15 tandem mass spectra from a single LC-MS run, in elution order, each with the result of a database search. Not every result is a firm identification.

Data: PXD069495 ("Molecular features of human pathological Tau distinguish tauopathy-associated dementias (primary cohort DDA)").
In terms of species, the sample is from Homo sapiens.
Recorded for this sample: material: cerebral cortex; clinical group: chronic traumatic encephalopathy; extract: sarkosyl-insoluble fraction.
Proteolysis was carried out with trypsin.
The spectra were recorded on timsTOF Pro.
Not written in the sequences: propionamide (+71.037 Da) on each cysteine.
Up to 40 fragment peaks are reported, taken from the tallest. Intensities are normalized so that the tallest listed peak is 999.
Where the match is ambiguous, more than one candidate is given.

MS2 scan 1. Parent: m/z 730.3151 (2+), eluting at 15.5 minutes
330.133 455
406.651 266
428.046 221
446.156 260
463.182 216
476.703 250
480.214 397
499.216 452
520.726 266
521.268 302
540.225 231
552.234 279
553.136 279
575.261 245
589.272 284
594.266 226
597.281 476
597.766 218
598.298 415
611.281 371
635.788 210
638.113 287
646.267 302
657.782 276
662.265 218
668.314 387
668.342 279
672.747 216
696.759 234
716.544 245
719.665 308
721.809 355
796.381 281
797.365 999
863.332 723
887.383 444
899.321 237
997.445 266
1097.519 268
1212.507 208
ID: E(-18.01)KEEVAEEAQSGGD (0.15); or EKE(-18.01)EVAEEAQSGGD (0.10); or EKEE(-18.01)VAEEAQSGGD (0.10)
Localization is not certain.
Matched peaks, taking the likeliest candidate:
330.133 455 n/a
406.651 266 n/a
428.046 221 n/a
446.156 260 y5-NH3
463.182 216 y5
476.703 250 n/a
480.214 397 b4-H2O
499.216 452 n/a
520.726 266 n/a
521.268 302 n/a
540.225 231 n/a
552.234 279 n/a
553.136 279 n/a
575.261 245 n/a
589.272 284 n/a
594.266 226 n/a
597.281 476 b5
597.766 218 b11-H2O^2+
598.298 415 n/a
611.281 371 n/a
635.788 210 n/a
638.113 287 n/a
646.267 302 n/a
657.782 276 n/a
662.265 218 n/a
668.314 387 b6
668.342 279 n/a
672.747 216 n/a
696.759 234 n/a
716.544 245 n/a
719.665 308 n/a
721.809 355 precursor-NH3^2+
796.381 281 n/a
797.365 999 b7
863.332 723 y9
887.383 444 n/a
899.321 237 n/a
997.445 266 b9
1097.519 268 n/a
1212.507 208 n/a

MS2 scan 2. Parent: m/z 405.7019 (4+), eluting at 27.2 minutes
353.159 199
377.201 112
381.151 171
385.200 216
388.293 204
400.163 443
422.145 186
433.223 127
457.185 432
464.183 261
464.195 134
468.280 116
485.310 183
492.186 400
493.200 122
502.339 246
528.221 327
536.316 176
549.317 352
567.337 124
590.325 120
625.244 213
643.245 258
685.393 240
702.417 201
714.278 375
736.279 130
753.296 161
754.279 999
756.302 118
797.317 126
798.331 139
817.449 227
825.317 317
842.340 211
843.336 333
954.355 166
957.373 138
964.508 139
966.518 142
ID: FQDAGHFDAENIKK (0.90)
Precursor error: +2.8 ppm | Intensity explained: 16% | Bonds covered: 5 of 13 | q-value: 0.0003
Matched peaks:
353.159 199 n/a
377.201 112 n/a
381.151 171 n/a
385.200 216 n/a
388.293 204 y3
400.163 443 n/a
422.145 186 n/a
433.223 127 n/a
457.185 432 n/a
464.183 261 n/a
464.195 134 n/a
468.280 116 n/a
485.310 183 y4-NH3
492.186 400 n/a
493.200 122 n/a
502.339 246 y4
528.221 327 n/a
536.316 176 n/a
549.317 352 n/a
567.337 124 n/a
590.325 120 n/a
625.244 213 n/a
643.245 258 n/a
685.393 240 y6-NH3
702.417 201 y6
714.278 375 n/a
736.279 130 n/a
753.296 161 n/a
754.279 999 n/a
756.302 118 n/a
797.317 126 n/a
798.331 139 n/a
817.449 227 y7
825.317 317 n/a
842.340 211 n/a
843.336 333 n/a
954.355 166 n/a
957.373 138 n/a
964.508 139 y8
966.518 142 n/a

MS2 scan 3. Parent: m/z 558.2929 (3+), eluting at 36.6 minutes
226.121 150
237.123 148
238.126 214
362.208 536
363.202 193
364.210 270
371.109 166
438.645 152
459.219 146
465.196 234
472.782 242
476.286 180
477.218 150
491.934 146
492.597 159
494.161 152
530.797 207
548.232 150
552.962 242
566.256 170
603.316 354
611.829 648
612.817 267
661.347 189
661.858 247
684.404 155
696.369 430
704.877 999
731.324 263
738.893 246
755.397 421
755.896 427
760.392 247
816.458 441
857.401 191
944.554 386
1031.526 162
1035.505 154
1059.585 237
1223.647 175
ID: YTSVYDKNNLLTNK (0.99)
Precursor error: +6.0 ppm | Intensity explained: 58% | Bonds covered: 8 of 13 | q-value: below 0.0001
Matched peaks:
226.121 150 n/a
237.123 148 a2
238.126 214 n/a
362.208 536 y3
363.202 193 n/a
364.210 270 n/a
371.109 166 n/a
438.645 152 n/a
459.219 146 n/a
465.196 234 internal SVYD
472.782 242 y8^2+
476.286 180 n/a
477.218 150 b8-H2O^2+
491.934 146 n/a
492.597 159 n/a
494.161 152 n/a
530.797 207 n/a
548.232 150 n/a
552.962 242 n/a
566.256 170 n/a
603.316 354 y10-NH3^2+
611.829 648 y10^2+
612.817 267 n/a
661.347 189 y11^2+
661.858 247 n/a
684.404 155 y6-H2O
696.369 430 y12-NH3^2+
704.877 999 y12^2+
731.324 263 n/a
738.893 246 n/a
755.397 421 y13^2+
755.896 427 y13^2+ isotope
760.392 247 n/a
816.458 441 y7
857.401 191 b7
944.554 386 y8
1031.526 162 n/a
1035.505 154 n/a
1059.585 237 y9
1223.647 175 n/a

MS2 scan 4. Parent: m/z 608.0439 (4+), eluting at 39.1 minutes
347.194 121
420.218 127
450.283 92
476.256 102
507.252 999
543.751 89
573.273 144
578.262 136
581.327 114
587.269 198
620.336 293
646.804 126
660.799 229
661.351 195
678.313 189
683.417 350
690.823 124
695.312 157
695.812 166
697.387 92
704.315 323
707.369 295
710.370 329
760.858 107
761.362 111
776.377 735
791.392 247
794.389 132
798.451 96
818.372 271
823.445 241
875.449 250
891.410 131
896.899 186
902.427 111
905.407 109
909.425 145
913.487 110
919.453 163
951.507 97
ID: RGVSGDRDENSFSLN(+0.98)SSISSSAR (0.90)
Precursor error: +10.3 ppm | Intensity explained: 51% | Bonds covered: 10 of 22 | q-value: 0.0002
Matched peaks:
347.194 121 n/a
420.218 127 y4
450.283 92 n/a
476.256 102 n/a
507.252 999 y5
543.751 89 b10^2+
573.273 144 n/a
578.262 136 b11-H2O^2+
581.327 114 n/a
587.269 198 b11^2+
620.336 293 y6
646.804 126 n/a
660.799 229 b12^2+
661.351 195 n/a
678.313 189 n/a
683.417 350 n/a
690.823 124 n/a
695.312 157 b13-H2O^2+
695.812 166 b13-H2O^2+ isotope
697.387 92 n/a
704.315 323 b13^2+
707.369 295 y7
710.370 329 b7-H2O
760.858 107 b14^2+
761.362 111 b14^2+ isotope
776.377 735 n/a
791.392 247 n/a
794.389 132 n/a
798.451 96 n/a
818.372 271 b15^2+
823.445 241 n/a
875.449 250 n/a
891.410 131 y9-H2O
896.899 186 n/a
902.427 111 n/a
905.407 109 b17^2+
909.425 145 y9
913.487 110 n/a
919.453 163 n/a
951.507 97 n/a

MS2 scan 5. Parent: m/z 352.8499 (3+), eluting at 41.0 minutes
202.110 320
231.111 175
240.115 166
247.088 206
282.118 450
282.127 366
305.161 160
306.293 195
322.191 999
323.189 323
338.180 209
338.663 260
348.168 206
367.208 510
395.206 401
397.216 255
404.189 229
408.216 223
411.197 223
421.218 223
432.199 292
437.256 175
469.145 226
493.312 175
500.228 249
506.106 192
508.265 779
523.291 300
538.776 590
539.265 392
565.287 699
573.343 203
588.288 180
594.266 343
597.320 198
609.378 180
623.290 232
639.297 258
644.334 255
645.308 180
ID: GSHIPGWFR (0.98)
Precursor error: -2.1 ppm | Intensity explained: 36% | Bonds covered: 5 of 8 | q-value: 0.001
Matched peaks:
202.110 320 n/a
231.111 175 n/a
240.115 166 n/a
247.088 206 n/a
282.118 450 b3
282.127 366 n/a
305.161 160 y2-NH3
306.293 195 n/a
322.191 999 y2
323.189 323 n/a
338.180 209 internal SHI
338.663 260 n/a
348.168 206 n/a
367.208 510 a4
395.206 401 b4
397.216 255 n/a
404.189 229 n/a
408.216 223 n/a
411.197 223 n/a
421.218 223 n/a
432.199 292 n/a
437.256 175 n/a
469.145 226 n/a
493.312 175 n/a
500.228 249 n/a
506.106 192 n/a
508.265 779 y3
523.291 300 n/a
538.776 590 n/a
539.265 392 n/a
565.287 699 y4
573.343 203 n/a
588.288 180 n/a
594.266 343 n/a
597.320 198 n/a
609.378 180 n/a
623.290 232 n/a
639.297 258 n/a
644.334 255 n/a
645.308 180 y5-NH3

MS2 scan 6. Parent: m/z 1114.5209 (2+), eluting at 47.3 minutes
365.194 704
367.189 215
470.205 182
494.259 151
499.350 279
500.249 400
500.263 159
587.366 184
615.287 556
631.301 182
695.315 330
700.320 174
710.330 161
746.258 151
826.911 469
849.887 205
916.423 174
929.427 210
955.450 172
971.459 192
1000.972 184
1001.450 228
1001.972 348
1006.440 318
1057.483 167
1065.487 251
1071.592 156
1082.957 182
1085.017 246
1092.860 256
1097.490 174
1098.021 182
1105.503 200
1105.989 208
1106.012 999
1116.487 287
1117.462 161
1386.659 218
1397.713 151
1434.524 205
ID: NLHQSN(+0.98)FSLSGAQIDDNNPR (0.70); or NLHQ(+0.98)SNFSLSGAQIDDNNPR (0.15)
Localization is not certain.
Matched peaks, taking the likeliest candidate:
365.194 704 b3
367.189 215 n/a
470.205 182 n/a
494.259 151 n/a
499.350 279 n/a
500.249 400 n/a
500.263 159 y4
587.366 184 n/a
615.287 556 y5
631.301 182 n/a
695.315 330 b6
700.320 174 n/a
710.330 161 n/a
746.258 151 n/a
826.911 469 n/a
849.887 205 n/a
916.423 174 n/a
929.427 210 b8
955.450 172 n/a
971.459 192 y8
1000.972 184 y18^2+
1001.450 228 n/a
1001.972 348 n/a
1006.440 318 n/a
1057.483 167 y19^2+
1065.487 251 n/a
1071.592 156 n/a
1082.957 182 n/a
1085.017 246 n/a
1092.860 256 n/a
1097.490 174 n/a
1098.021 182 n/a
1105.503 200 precursor-H2O^2+
1105.989 208 n/a
1106.012 999 precursor-NH3^2+
1116.487 287 n/a
1117.462 161 n/a
1386.659 218 y13
1397.713 151 n/a
1434.524 205 n/a

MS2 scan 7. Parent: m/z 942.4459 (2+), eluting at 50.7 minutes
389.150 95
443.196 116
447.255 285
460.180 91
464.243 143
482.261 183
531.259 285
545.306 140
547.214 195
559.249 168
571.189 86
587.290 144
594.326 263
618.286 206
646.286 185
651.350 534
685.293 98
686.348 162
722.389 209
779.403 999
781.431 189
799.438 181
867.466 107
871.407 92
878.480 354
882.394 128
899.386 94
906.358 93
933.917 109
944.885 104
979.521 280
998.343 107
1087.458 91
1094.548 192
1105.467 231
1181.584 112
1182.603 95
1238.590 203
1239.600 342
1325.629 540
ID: AAVN(-17.03)GYSGSDTVGAGFTQAK (0.70)
Matched peaks:
389.150 95 n/a
443.196 116 n/a
447.255 285 y4
460.180 91 n/a
464.243 143 n/a
482.261 183 n/a
531.259 285 a6
545.306 140 n/a
547.214 195 n/a
559.249 168 b6
571.189 86 n/a
587.290 144 n/a
594.326 263 y5
618.286 206 a7
646.286 185 b7
651.350 534 y6
685.293 98 b8-H2O
686.348 162 n/a
722.389 209 y7
779.403 999 y8
781.431 189 n/a
799.438 181 n/a
867.466 107 n/a
871.407 92 y18^2+
878.480 354 y9
882.394 128 n/a
899.386 94 n/a
906.358 93 n/a
933.917 109 precursor-NH3^2+
944.885 104 n/a
979.521 280 y10
998.343 107 n/a
1087.458 91 b12-H2O
1094.548 192 y11
1105.467 231 b12
1181.584 112 y12
1182.603 95 n/a
1238.590 203 y13
1239.600 342 n/a
1325.629 540 y14

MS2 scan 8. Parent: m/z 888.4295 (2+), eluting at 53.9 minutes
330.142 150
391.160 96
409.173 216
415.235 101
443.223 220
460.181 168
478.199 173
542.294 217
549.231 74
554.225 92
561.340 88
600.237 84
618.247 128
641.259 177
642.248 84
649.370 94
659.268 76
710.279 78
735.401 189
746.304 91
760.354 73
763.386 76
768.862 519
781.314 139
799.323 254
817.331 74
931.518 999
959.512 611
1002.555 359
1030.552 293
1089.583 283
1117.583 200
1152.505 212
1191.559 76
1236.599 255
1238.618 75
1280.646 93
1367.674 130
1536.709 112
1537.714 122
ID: not identified

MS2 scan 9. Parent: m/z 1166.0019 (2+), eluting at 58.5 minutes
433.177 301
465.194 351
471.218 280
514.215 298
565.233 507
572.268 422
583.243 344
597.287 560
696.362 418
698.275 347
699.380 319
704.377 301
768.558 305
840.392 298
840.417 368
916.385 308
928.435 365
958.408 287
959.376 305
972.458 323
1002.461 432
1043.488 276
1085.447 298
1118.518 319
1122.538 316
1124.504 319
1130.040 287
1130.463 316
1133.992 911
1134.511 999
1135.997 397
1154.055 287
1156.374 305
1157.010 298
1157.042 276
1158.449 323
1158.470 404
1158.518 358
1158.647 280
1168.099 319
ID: no confident match

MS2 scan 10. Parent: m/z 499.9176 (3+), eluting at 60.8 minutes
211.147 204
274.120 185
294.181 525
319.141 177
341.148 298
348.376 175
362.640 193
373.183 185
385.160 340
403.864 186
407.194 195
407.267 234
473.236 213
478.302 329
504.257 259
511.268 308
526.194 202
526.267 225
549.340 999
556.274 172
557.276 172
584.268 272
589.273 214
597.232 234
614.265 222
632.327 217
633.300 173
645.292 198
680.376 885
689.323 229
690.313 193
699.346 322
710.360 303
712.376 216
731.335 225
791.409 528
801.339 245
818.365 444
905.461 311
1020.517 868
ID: SFDKPDQMAALFK (0.99)
Precursor error: -1.6 ppm | Intensity explained: 53% | Bonds covered: 8 of 12 | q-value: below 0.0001
Matched peaks:
211.147 204 n/a
274.120 185 internal MAA
294.181 525 y2
319.141 177 n/a
341.148 298 internal PDQ
348.376 175 n/a
362.640 193 n/a
373.183 185 n/a
385.160 340 n/a
403.864 186 n/a
407.194 195 n/a
407.267 234 y3
473.236 213 n/a
478.302 329 y4
504.257 259 n/a
511.268 308 n/a
526.194 202 n/a
526.267 225 n/a
549.340 999 y5
556.274 172 n/a
557.276 172 b5-H2O
584.268 272 n/a
589.273 214 n/a
597.232 234 n/a
614.265 222 n/a
632.327 217 y11^2+
633.300 173 n/a
645.292 198 n/a
680.376 885 y6
689.323 229 n/a
690.313 193 b6
699.346 322 n/a
710.360 303 n/a
712.376 216 n/a
731.335 225 n/a
791.409 528 y7-NH3
801.339 245 b7-NH3
818.365 444 b7
905.461 311 y8-H2O
1020.517 868 y9

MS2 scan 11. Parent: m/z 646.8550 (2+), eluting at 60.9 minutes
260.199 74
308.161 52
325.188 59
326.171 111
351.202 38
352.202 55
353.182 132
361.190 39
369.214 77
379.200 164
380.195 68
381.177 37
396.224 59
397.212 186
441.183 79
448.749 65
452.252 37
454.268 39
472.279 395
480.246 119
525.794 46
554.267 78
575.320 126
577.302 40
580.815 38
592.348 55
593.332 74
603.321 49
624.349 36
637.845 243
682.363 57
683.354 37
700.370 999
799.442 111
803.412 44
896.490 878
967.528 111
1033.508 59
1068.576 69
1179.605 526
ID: LQ(-17.03)TAPVPMPDLK (0.75)
Matched peaks:
260.199 74 y2
308.161 52 b3-H2O
325.188 59 n/a
326.171 111 b3
351.202 38 n/a
352.202 55 n/a
353.182 132 n/a
361.190 39 n/a
369.214 77 a4
379.200 164 b4-H2O
380.195 68 n/a
381.177 37 internal Q(-17.03)TAP
396.224 59 n/a
397.212 186 b4
441.183 79 internal PMPD
448.749 65 y8^2+
452.252 37 n/a
454.268 39 y4-H2O
472.279 395 y4
480.246 119 n/a
525.794 46 y10-H2O^2+
554.267 78 internal PMPDL
575.320 126 b6-H2O
577.302 40 n/a
580.815 38 n/a
592.348 55 n/a
593.332 74 b6
603.321 49 y5
624.349 36 n/a
637.845 243 precursor-H2O^2+
682.363 57 y6-H2O
683.354 37 y6-NH3
700.370 999 y6
799.442 111 y7
803.412 44 b8-H2O
896.490 878 y8
967.528 111 y9
1033.508 59 b10
1068.576 69 y10
1179.605 526 y11

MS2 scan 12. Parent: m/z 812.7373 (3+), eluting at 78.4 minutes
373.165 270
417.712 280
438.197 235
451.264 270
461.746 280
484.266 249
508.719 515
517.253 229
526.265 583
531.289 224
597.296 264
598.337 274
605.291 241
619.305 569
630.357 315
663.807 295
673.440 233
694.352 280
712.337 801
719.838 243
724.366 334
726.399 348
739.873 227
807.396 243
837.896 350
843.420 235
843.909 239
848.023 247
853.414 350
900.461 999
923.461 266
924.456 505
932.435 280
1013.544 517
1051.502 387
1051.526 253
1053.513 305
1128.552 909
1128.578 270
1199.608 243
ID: VTLHDQGTAQWADLSSQFYLR (0.99)
Precursor error: +1.3 ppm | Intensity explained: 45% | Bonds covered: 11 of 20 | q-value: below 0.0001
Matched peaks:
373.165 270 n/a
417.712 280 b8-H2O^2+
438.197 235 n/a
451.264 270 b4
461.746 280 n/a
484.266 249 n/a
508.719 515 n/a
517.253 229 b10-H2O^2+
526.265 583 b10^2+
531.289 224 n/a
597.296 264 n/a
598.337 274 y4
605.291 241 n/a
619.305 569 b11^2+
630.357 315 n/a
663.807 295 n/a
673.440 233 n/a
694.352 280 b6
712.337 801 b13^2+
719.838 243 n/a
724.366 334 n/a
726.399 348 y5
739.873 227 n/a
807.396 243 n/a
837.896 350 n/a
843.420 235 y14^2+
843.909 239 n/a
848.023 247 n/a
853.414 350 n/a
900.461 999 y7
923.461 266 b9
924.456 505 n/a
932.435 280 n/a
1013.544 517 y8
1051.502 387 n/a
1051.526 253 b10
1053.513 305 n/a
1128.552 909 n/a
1128.578 270 y9
1199.608 243 y10

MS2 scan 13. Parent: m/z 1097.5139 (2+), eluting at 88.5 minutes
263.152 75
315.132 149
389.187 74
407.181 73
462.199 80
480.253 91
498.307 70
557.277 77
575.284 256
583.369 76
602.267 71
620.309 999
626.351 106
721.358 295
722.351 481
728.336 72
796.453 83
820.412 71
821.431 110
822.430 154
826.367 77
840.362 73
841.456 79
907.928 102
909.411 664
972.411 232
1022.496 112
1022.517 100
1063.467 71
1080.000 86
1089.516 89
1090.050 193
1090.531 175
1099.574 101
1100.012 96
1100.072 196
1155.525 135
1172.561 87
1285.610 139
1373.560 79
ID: FINEASYM(+15.99)SILGMTPGFGDK (0.90)
Precursor error: +0.5 ppm | Intensity explained: 40% | Bonds covered: 5 of 19 | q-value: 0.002
Matched peaks:
263.152 75 n/a
315.132 149 internal NEA
389.187 74 n/a
407.181 73 n/a
462.199 80 n/a
480.253 91 n/a
498.307 70 n/a
557.277 77 n/a
575.284 256 b5
583.369 76 n/a
602.267 71 n/a
620.309 999 y6
626.351 106 n/a
721.358 295 n/a
722.351 481 n/a
728.336 72 n/a
796.453 83 n/a
820.412 71 n/a
821.431 110 n/a
822.430 154 n/a
826.367 77 n/a
840.362 73 n/a
841.456 79 n/a
907.928 102 n/a
909.411 664 y9
972.411 232 b8
1022.496 112 y10
1022.517 100 n/a
1063.467 71 n/a
1080.000 86 n/a
1089.516 89 n/a
1090.050 193 n/a
1090.531 175 n/a
1099.574 101 n/a
1100.012 96 n/a
1100.072 196 n/a
1155.525 135 n/a
1172.561 87 n/a
1285.610 139 b11
1373.560 79 n/a

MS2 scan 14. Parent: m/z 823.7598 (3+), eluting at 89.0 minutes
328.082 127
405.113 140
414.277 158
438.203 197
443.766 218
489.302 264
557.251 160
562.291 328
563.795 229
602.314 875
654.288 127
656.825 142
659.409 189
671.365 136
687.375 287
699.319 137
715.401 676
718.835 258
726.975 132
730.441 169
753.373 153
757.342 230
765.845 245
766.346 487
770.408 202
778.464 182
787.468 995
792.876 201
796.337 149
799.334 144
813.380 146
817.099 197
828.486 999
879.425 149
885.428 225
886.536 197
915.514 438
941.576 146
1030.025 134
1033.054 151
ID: GSALLDNVDPNPENFVGAGIIQTK (0.90)
Precursor error: +1.2 ppm | Intensity explained: 27% | Bonds covered: 8 of 23 | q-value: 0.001
Matched peaks:
328.082 127 n/a
405.113 140 n/a
414.277 158 n/a
438.203 197 n/a
443.766 218 y9^2+
489.302 264 y4
557.251 160 n/a
562.291 328 n/a
563.795 229 n/a
602.314 875 n/a
654.288 127 n/a
656.825 142 n/a
659.409 189 y6
671.365 136 n/a
687.375 287 y13^2+
699.319 137 n/a
715.401 676 n/a
718.835 258 n/a
726.975 132 n/a
730.441 169 y7
753.373 153 b8-NH3
757.342 230 n/a
765.845 245 n/a
766.346 487 n/a
770.408 202 b8
778.464 182 n/a
787.468 995 y8
792.876 201 n/a
796.337 149 n/a
799.334 144 n/a
813.380 146 n/a
817.099 197 n/a
828.486 999 n/a
879.425 149 n/a
885.428 225 b9
886.536 197 y9
915.514 438 n/a
941.576 146 n/a
1030.025 134 n/a
1033.054 151 n/a

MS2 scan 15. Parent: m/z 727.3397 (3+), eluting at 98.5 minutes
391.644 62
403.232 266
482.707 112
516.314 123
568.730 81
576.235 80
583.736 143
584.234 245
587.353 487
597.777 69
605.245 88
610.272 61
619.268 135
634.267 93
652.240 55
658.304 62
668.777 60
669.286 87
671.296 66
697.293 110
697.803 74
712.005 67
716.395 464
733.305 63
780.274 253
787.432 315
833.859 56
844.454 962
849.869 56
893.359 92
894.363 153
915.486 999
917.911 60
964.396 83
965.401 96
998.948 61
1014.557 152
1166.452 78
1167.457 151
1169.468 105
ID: ALINADELASDVAGAEALLDR + an iron(III) ion in place of three protons (+52.911 Da) (site open) (0.90)
Matched peaks:
391.644 62 n/a
403.232 266 y3
482.707 112 n/a
516.314 123 y4
568.730 81 n/a
576.235 80 n/a
583.736 143 n/a
584.234 245 n/a
587.353 487 y5
597.777 69 n/a
605.245 88 n/a
610.272 61 n/a
619.268 135 n/a
634.267 93 n/a
652.240 55 n/a
658.304 62 n/a
668.777 60 n/a
669.286 87 n/a
671.296 66 n/a
697.293 110 n/a
697.803 74 n/a
712.005 67 n/a
716.395 464 y6
733.305 63 n/a
780.274 253 b7
787.432 315 y7
833.859 56 n/a
844.454 962 y8
849.869 56 n/a
893.359 92 b8
894.363 153 n/a
915.486 999 y9
917.911 60 n/a
964.396 83 b9
965.401 96 b9 isotope
998.948 61 n/a
1014.557 152 y10
1166.452 78 b11
1167.457 151 n/a
1169.468 105 n/a